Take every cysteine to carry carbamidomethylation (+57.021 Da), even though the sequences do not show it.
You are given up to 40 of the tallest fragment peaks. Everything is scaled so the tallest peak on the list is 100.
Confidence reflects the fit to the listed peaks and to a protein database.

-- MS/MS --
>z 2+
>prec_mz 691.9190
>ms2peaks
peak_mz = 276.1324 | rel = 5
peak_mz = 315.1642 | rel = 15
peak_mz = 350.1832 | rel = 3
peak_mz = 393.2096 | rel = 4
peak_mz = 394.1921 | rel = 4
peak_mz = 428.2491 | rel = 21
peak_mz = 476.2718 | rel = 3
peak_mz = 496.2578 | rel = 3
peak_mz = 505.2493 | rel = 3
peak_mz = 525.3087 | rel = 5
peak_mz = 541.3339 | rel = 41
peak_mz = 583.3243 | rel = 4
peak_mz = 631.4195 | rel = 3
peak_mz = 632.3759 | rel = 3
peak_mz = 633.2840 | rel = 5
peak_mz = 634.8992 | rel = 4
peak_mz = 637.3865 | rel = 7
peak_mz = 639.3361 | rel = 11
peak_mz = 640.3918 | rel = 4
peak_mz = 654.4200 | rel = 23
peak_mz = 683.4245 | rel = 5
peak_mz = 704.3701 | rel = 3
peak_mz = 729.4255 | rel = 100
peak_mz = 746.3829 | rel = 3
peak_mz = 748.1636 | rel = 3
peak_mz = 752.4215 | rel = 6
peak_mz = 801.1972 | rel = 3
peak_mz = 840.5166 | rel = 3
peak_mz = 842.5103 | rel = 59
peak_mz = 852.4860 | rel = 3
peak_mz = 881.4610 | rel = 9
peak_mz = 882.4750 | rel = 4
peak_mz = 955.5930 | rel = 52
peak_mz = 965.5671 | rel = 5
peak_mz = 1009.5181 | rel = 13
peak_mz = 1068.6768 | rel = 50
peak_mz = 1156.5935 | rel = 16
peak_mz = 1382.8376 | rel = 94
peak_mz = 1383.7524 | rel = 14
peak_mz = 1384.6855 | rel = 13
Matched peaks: 632.3759 [y6], 729.4255 [y7], 842.5103 [y8], 955.5930 [y9], 1068.6768 [y10], 634.8992 [y11 2+], 315.1642 [b2], 428.2491 [b3], 541.3339 [b4], 654.4200 [b5], 637.3865 [b5-NH3], 1382.8376 [prec]
Proposed peptide: NK(lac)LILPGLISSR (prob. 75%); else something unlisted (prob. 25%)
Precursor neutral mass: 1381.823 Da

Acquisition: Sample species: Mus musculus. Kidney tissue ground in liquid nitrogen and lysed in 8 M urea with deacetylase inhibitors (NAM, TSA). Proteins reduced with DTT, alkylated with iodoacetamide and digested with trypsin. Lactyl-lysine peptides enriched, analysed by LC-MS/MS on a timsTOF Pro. Digestion of the proteins employed trypsin. The peptides were measured on timsTOF Pro. Where isotope peaks gave a fragment's charge, it was converted to its singly charged m/z.